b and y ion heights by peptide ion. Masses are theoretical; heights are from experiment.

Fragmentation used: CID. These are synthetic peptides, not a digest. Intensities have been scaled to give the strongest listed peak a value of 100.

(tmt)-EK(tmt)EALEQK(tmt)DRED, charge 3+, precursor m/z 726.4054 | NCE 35
419.188:25.5 y3
423.260:5.5 b3^2
458.779:5.5 b4^2
510.270:10.9 y6^2
515.321:5.5 b5^2
534.215:1.8 y4
574.791:1.8 y7^2
579.842:5.5 b6^2
631.333:1.8 y8^2
643.871:1.8 b7^2
666.852:23.6 y9^2
716.471:3.6 b2
822.500:5.5 b8^2
845.513:14.6 b3
880.014:100.0 b9^2
891.473:1.8 y5
910.002:5.5 y11^2
916.550:3.6 b4
1019.532:1.8 y6
1029.635:1.8 b5
1158.677:9.1 b6

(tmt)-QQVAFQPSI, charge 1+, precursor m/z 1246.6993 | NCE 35
358.229:1.0 b1
486.287:10.0 b2
585.356:17.0 b3
656.393:23.0 b4
803.461:31.0 b5
931.520:100.0 b6
1028.573:2.0 b7
1115.605:6.0 b8

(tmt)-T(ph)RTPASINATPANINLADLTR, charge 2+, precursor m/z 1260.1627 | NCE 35
389.251:29.0 y3
504.278:5.0 y4
567.285:2.0 b2
575.315:3.0 y5
649.857:2.0 y12^2
668.333:3.0 b3
688.399:4.0 y6
710.363:1.0 b11^2
742.397:3.0 y14^2
765.386:1.0 b4
798.939:1.0 y15^2
802.442:7.0 y7
836.423:3.0 b5
859.445:2.0 b14^2
877.973:3.0 y17^2
915.526:8.0 y8
916.467:3.0 b15^2
923.455:2.0 b6
926.500:2.0 y18^2
973.009:2.0 b16^2
977.024:4.0 y19^2
1008.527:3.0 b17^2
1029.569:8.0 y9
1036.539:4.0 b7
1055.074:100.0 y20^2
1066.041:5.0 b18^2
1100.606:2.0 y10
1122.583:2.0 b19^2
1150.582:9.0 b8
1173.107:10.0 b20^2
1197.659:95.0 y11
1221.619:13.0 b9
1298.706:11.0 y12
1322.667:2.0 b10
1369.743:8.0 y13
1419.719:1.0 b11
1483.786:15.0 y14
1490.757:2.0 b12
1596.870:10.0 y15
1604.800:2.0 b13
1683.902:5.0 y16
1717.884:2.0 b14
1754.940:2.0 y17
1831.927:1.0 b15
1851.992:21.0 y18
1945.010:2.0 b16
1953.040:10.0 y19

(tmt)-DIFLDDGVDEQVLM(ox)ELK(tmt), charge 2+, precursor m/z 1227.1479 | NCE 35
345.197:5.0 b1
376.276:31.0 y1
458.281:29.0 b2
489.360:15.0 y2
605.350:21.0 b3
618.402:12.0 y3
675.363:1.0 y9^2
718.434:20.0 b4
765.438:7.0 y4
833.461:81.0 b5
878.522:13.0 y5
948.488:100.0 b6
977.590:3.0 y6
1005.509:7.0 b7
1104.578:20.0 b8
1105.649:23.0 y7
1219.604:3.0 b9
1234.691:2.0 y8
1348.647:7.0 b10
1349.718:16.0 y9
1448.787:2.0 y10
1476.706:7.0 b11
1505.808:28.0 y11
1575.774:7.0 b12
1620.835:10.0 y12
1688.858:7.0 b13
1735.862:4.0 y13
1835.893:2.0 b14
1848.946:1.0 y14
1964.936:1.0 b15
1996.015:2.0 y15

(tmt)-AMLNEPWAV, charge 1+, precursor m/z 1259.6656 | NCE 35
432.248:8.0 b2
472.255:3.0 y4
545.332:9.0 b3
659.375:24.0 b4
715.341:2.0 y6
788.417:100.0 b5
828.425:3.0 y7
885.470:8.0 b6
959.466:2.0 y8
1071.549:35.0 b7
1142.587:73.0 b8

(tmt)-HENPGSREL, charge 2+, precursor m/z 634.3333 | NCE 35
367.229:35.0 b1
382.698:4.0 b5^2
417.246:7.0 y3
426.214:2.0 b6^2
451.222:2.0 y8^2
496.272:68.0 b2
504.278:58.0 y4
561.299:8.0 y5
568.786:32.0 b8^2
610.315:100.0 b3
658.352:42.0 y6
707.367:2.0 b4
764.389:10.0 b5
772.395:73.0 y7
851.421:7.0 b6
901.437:41.0 y8

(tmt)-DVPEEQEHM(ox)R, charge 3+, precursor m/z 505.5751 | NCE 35
230.110:10.5 y3^2
322.154:21.1 y2
345.197:10.5 b1
358.661:10.5 y5^2
423.182:26.3 y6^2
444.266:79.0 b2
459.213:36.8 y3
536.230:5.3 y8^2
585.764:10.5 y9^2
588.256:42.1 y4
597.285:31.6 b8^2
670.361:100.0 b4
716.314:21.1 y5
799.404:36.8 b5
845.357:10.5 y6
927.462:5.3 b6
1056.505:10.5 b7

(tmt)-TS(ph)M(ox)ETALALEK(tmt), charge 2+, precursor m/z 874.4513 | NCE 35
331.218:11.0 b1
376.276:61.0 y1
401.765:5.0 y5^2
487.808:5.0 y7^2
498.216:14.0 b2
505.318:34.0 y2
618.402:43.0 y3
645.252:11.0 b3
689.440:74.0 y4
709.346:3.0 y10^2
774.294:26.0 b4
802.524:100.0 y5
946.379:7.0 b6
974.608:47.0 y7
1059.463:25.0 b7
1103.651:25.0 y8
1130.500:17.0 b8
1243.584:14.0 b9
1250.686:35.0 y9
1372.627:23.0 b10
1417.685:6.0 y10

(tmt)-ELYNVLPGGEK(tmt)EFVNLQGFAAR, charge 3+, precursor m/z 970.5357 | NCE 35
317.193:2.0 y3
359.213:22.4 b1
464.262:2.0 y4
472.297:26.5 b2
521.283:16.3 y5
626.328:2.0 y11^2
635.360:26.5 b3
649.342:10.2 y6
749.403:65.3 b4
804.957:30.6 y12^2
829.980:12.2 b11^2
848.472:100.0 b5
869.478:8.2 y13^2
876.469:26.5 y8
897.989:18.4 y14^2
926.499:20.4 y15^2
961.556:67.3 b6
975.026:4.1 y16^2
975.537:81.6 y9
1031.568:59.2 y17^2
1058.608:6.1 b7
1081.102:10.2 y18^2
1115.630:8.2 b8
1122.605:38.8 y10
1131.133:14.3 b16^2
1172.651:4.1 b9
1195.162:18.4 b17^2
1251.648:16.3 y11
1297.207:6.1 b19^2
1301.694:16.3 b10
1332.725:16.3 b20^2
1368.244:44.9 b21^2
1608.906:4.1 y12
1794.970:12.2 y14
1851.991:2.0 y15
1949.044:22.4 y16

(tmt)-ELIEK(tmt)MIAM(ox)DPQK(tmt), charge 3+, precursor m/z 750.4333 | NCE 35
359.213:3.4 b1
376.276:10.3 y1
536.344:3.4 b5^2
585.381:3.4 b3
601.387:100.0 y3
658.407:31.0 b7^2
693.925:24.1 b8^2
714.424:6.9 b4
716.414:6.9 y4
767.443:6.9 b9^2
768.438:3.4 y9^2
824.956:100.0 b10^2
934.487:6.9 y6
937.512:3.4 b12^2
1047.571:13.8 y7

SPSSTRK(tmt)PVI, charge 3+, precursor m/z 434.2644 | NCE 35
132.102:2.0 y1
185.092:17.0 b2
272.124:1.0 b3
308.656:3.0 b6^2
328.223:4.0 y3
343.244:1.0 y4^2
359.156:3.0 b4
421.295:6.0 y5^2
471.819:8.0 y6^2
487.285:9.0 b7^2
515.335:20.0 y7^2
535.811:2.0 b8^2
558.851:100.0 y8^2
585.346:33.0 b9^2
607.377:10.0 y9^2
685.481:12.0 y4